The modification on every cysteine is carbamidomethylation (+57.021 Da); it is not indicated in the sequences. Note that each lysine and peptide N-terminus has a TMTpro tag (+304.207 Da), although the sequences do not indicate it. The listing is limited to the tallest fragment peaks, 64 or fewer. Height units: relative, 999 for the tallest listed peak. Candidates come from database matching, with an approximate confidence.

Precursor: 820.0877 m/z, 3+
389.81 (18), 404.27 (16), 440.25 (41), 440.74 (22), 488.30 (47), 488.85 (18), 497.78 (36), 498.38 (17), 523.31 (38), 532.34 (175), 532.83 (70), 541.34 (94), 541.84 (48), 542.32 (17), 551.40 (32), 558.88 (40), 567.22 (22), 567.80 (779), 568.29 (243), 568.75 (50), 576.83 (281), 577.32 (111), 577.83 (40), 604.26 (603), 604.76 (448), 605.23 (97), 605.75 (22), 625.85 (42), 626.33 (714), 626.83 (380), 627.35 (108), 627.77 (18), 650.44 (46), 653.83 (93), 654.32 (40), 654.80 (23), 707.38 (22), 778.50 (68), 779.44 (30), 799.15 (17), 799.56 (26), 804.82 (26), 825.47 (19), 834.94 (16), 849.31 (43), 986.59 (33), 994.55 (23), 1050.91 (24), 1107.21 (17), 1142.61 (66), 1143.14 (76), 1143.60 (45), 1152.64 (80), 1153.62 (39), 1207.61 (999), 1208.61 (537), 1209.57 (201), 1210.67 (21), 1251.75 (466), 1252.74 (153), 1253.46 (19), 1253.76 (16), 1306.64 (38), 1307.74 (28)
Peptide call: VFVGATDSAVPCAM[+15.9949]MLELAR
Confidence: 0.55
Runners-up: VFVGATDSAVPCAMM[+15.9949]LELAR - 0.40
Localization is not certain.
Taxon: Macaca mulatta
Matched peaks for the first candidate: 488.30 -> y4 | 1207.61 -> y10 | 604.26 -> y10(2+) | 1306.64 -> y11 +V | 653.83 -> y11(2+) | 404.27 -> b1 +V | 551.40 -> b2 +F | 650.44 -> b3 +V | 707.38 -> b4 +G | 778.50 -> b5 +A | 994.55 -> b7 +TD | 541.34 -> b8(2+) +S | 1152.64 -> b9 +A | 576.83 -> b9(2+) | 1251.75 -> b10 +V | 626.33 -> b10(2+) | 1142.61 -> b19(2+) | 523.31 -> a2 | 779.44 -> b5+i | 1153.62 -> b9+i | 1208.61 -> y10+i | 1252.74 -> b10+i | 1307.74 -> y11+i

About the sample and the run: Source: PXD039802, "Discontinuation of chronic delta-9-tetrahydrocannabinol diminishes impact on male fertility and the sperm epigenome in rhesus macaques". Derived from Macaca mulatta. Sample conditions: run type: fraction series; material: seminal fluid; mixed conditions: pre-THC, moderate THC, heavy THC and post-discontinuation samples plus pooled reference. Proteins were digested with trypsin. Run on Orbitrap Fusion. Expect fragment mass errors of up to 0.5 m/z.